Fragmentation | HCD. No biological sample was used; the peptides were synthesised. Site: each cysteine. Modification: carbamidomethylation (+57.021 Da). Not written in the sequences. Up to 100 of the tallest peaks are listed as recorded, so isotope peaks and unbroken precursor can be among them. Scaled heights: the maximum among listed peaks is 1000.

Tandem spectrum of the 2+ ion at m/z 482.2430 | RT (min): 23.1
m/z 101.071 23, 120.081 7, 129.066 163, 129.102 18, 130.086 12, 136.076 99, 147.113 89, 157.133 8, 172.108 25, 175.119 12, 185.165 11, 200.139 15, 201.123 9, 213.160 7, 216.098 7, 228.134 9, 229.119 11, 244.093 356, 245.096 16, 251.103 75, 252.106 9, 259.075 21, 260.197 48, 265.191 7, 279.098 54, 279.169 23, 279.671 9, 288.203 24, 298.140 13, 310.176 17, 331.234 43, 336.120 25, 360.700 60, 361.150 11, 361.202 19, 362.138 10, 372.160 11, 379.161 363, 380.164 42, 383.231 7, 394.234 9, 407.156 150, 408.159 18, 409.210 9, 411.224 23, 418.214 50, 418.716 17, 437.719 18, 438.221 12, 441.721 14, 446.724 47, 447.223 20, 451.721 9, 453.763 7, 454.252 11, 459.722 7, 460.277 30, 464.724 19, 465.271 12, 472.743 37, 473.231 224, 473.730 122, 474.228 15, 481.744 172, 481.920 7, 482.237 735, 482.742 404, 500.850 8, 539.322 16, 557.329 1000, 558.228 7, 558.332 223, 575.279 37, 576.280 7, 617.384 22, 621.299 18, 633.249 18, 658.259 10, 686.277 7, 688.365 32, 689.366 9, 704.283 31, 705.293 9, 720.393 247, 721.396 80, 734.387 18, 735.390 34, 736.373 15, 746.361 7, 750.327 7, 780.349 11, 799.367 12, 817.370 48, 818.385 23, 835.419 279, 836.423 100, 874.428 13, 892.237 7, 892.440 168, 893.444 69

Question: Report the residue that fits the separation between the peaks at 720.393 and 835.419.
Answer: A difference of 115.026 is observed; it matches aspartate (D), residue mass 115.027.

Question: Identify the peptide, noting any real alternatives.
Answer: AGDYPEAIK - near certain

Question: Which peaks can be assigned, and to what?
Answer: {"557.329": "y5", "379.161": "a4", "244.093": "b3", "835.419": "y7", "720.393": "y6", "558.332": "y5 M+1", "892.440": "y8", "129.066": "b2", "407.156": "b4", "836.423": "y7 M+1", "136.076": "imm. Y", "147.113": "y1", "721.396": "y6 M+1", "251.103": "int DY-CO", "893.444": "y8 M+1", "360.700": "y6^2", "279.098": "int DY", "418.214": "y7^2", "260.197": "y2", "817.370": "b8", "446.724": "y8^2", "331.234": "y3", "380.164": "a4 M+1", "704.283": "b7", "460.277": "y4", "336.120": "int GDY", "279.169": "y5^2", "411.224": "int PEAI", "101.071": "a2", "447.223": "y8^2 M+1", "361.202": "y6^2 M+1", "633.249": "b6", "437.719": "y8-H2O^2", "408.159": "b4 M+1", "129.102": "y1-H2O", "418.716": "y7^2 M+1", "245.096": "b3 M+1", "539.322": "y5-H2O", "298.140": "int PEA", "874.428": "y8-H2O", "799.367": "b8-H2O", "130.086": "y1-NH3", "438.221": "y8-H2O^2 M+1", "252.106": "int DY-CO M+1", "279.671": "y5^2 M+1", "409.210": "y7-H2O^2", "216.098": "a3", "686.277": "b7-H2O"}

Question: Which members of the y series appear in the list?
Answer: y1, y2, y3, y4, y5, y6, y7 and y8.